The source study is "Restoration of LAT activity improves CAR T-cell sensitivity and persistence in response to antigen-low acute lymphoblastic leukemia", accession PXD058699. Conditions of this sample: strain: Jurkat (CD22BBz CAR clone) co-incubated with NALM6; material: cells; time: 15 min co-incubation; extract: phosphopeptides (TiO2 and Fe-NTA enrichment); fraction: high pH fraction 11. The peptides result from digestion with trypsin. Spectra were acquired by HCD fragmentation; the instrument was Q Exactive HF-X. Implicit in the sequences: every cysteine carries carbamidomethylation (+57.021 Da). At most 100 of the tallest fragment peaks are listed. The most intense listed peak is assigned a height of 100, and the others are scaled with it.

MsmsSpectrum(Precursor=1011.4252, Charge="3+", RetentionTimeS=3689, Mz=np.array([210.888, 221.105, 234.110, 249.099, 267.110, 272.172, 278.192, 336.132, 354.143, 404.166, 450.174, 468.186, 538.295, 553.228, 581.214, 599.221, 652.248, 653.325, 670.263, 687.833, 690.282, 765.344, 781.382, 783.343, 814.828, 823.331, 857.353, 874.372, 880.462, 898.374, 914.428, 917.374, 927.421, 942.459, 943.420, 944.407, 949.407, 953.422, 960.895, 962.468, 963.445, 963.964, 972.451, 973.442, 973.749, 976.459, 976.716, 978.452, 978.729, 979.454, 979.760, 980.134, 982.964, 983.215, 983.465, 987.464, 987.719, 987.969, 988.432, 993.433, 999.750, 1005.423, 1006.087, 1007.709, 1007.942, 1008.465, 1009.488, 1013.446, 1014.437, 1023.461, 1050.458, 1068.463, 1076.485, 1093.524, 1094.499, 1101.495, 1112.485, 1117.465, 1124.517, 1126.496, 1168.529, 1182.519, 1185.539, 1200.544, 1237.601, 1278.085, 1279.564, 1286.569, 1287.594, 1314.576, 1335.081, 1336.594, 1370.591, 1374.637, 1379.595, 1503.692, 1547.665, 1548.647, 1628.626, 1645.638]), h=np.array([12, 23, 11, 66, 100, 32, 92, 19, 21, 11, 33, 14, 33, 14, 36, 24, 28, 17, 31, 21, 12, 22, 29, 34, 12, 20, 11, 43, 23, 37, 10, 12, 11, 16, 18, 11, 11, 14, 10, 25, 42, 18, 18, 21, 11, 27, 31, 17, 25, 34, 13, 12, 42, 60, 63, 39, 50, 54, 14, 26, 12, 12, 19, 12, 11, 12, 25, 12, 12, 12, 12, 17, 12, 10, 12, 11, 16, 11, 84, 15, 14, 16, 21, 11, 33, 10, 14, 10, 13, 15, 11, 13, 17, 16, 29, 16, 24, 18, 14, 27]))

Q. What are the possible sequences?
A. EHSNMAIDLTSSTPNGQHAS[Phospho]PSHMTSTN, probability 99%

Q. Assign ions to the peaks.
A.
- 234.110: y2 +TN
- 553.228: y5 +MTS
- 690.282: y6 +H
- 874.372: y8 +PS
- 1645.638: y15
- 823.331: y15(2+)
- 917.374: y17(2+) +ST
- 960.895: y18(2+) +S
- 267.110: b2 +EH
- 354.143: b3 +S
- 468.186: b4 +N
- 599.221: b5 +M
- 670.263: b6 +A
- 783.343: b7 +I
- 898.374: b8 +D
- 1112.485: b10 +LT
- 1286.569: b12 +SS
- 857.353: y8-NH3
- 1014.437: y10-H3PO4
- 1279.564: y12-H3PO4
- 1336.594: y13-H3PO4
- 1547.665: y15-H3PO4
- 1628.626: y15-NH3
- 814.828: y15-NH3(2+)
- 1076.485: y21-H3PO4(2+)
- 1168.529: y23-H3PO4(2+)
- 249.099: b2-H2O
- 336.132: b3-H2O
- 450.174: b4-H2O
- 581.214: b5-H2O
- 652.248: b6-H2O
- 765.344: b7-H2O
- 993.433: b9-H2O
- 1094.499: b10-H2O
- 1182.519: b11-NH3
- 1370.591: b13-NH3
- 1005.423: parent-H2O(3+)

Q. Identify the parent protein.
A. Zinc finger protein Helios (IKZF2, Q9UKS7), residues 21 to 48.

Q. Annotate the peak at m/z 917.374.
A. The ion observed at m/z 917.374 is y17(2+). It represents the last 17 residues (STPNGQHASPSHMTSTN), charge 2+.

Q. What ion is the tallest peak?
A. m/z 267.110 is b2: the first 2 residues (EH), charge 1+.